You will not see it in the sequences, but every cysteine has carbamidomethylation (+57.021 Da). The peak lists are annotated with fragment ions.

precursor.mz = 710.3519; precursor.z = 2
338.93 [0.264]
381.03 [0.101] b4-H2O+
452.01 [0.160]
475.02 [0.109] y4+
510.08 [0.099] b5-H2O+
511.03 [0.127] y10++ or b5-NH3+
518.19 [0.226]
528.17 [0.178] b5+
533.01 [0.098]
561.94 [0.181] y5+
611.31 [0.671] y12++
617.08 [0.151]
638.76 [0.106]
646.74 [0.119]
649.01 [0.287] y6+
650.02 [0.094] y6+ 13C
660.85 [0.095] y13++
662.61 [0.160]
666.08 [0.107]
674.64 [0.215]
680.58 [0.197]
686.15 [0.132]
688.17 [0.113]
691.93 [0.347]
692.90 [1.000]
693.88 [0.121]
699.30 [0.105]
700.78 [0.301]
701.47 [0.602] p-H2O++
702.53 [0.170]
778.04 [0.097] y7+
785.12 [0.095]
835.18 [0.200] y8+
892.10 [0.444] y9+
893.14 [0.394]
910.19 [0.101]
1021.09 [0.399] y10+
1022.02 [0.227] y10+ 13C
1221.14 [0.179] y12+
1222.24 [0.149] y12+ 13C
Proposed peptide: VVSIEGGESSEQAK, firm, 99%
Modified residues: none
Theoretical neutral mass: 1418.6889 Da
Precursor mass error: +0.2 ppm
Explained intensity: 48%
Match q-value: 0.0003
Observed mass: 1418.689 Da
Order not shown by the fragments: S3-I4, E11-K14

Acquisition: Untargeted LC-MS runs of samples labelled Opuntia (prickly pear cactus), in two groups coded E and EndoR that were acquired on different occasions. Proteins were cut into peptides with trypsin. Fragmentation was done with CID. Fragment masses are of low resolution, good to about 0.5 m/z.